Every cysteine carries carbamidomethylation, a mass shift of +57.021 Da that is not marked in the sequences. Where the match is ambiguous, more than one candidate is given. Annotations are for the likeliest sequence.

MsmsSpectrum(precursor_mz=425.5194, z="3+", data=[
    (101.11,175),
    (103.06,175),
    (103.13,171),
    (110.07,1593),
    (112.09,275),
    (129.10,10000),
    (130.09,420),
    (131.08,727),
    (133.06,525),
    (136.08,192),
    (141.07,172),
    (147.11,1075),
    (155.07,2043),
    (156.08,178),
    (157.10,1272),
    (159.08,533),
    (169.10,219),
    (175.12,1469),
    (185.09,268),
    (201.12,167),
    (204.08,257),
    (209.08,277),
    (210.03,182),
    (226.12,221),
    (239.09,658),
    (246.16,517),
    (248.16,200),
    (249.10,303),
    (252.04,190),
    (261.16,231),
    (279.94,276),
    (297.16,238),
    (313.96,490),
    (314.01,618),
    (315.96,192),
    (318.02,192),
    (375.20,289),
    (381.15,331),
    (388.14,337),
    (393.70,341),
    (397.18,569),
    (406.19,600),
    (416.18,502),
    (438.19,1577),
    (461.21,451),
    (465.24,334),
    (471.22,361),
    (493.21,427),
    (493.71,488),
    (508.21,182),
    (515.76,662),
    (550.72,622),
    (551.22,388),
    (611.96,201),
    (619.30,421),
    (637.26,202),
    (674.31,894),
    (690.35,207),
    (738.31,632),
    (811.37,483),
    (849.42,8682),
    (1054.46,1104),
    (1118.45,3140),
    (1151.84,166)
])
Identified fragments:
175.12 → y1
246.16 → y2
375.20 → y3
637.26 → y5
738.31 → y6
438.19 → y7 2+
1118.45 → y9
157.10 → b2
550.72 → b10 2+
674.31 → y6-CH4SO
811.37 → y7-CH4SO
406.19 → y7-CH4SO 2+
493.21 → y8-H2O 2+
493.71 → y8-NH3 2+
1054.46 → y9-CH4SO
551.22 → y9-NH3 2+
129.10 → a2
381.15 → internal-DQH
110.07 → Imm-H
112.09 → Imm-R-NH3
Ranked matches:
- GVDQHTM[Oxidation]DEAR (confident, 99%)
Chemical formula: C49H79N17O21S
Calculated monoisotopic mass: 1273.5357 Da
Mass error: +0.5 ppm
Matched intensity: 51%
Cleavages seen: 7 of 10
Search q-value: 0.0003

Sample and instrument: Taxon: Nicotiana benthamiana. Experimental condition: material: leaf nuclear fractions and isolated Cajal bodies; extract: fluorescence-activated sorted nuclei and particles, crosslink reversed; method: label-free, Orbitrap Exploris 480, top20 HCD; pooled peak list. Proteins were proteolysed with trypsin. Fragment peaks have been charge-reduced to 1+ wherever their charge could be determined.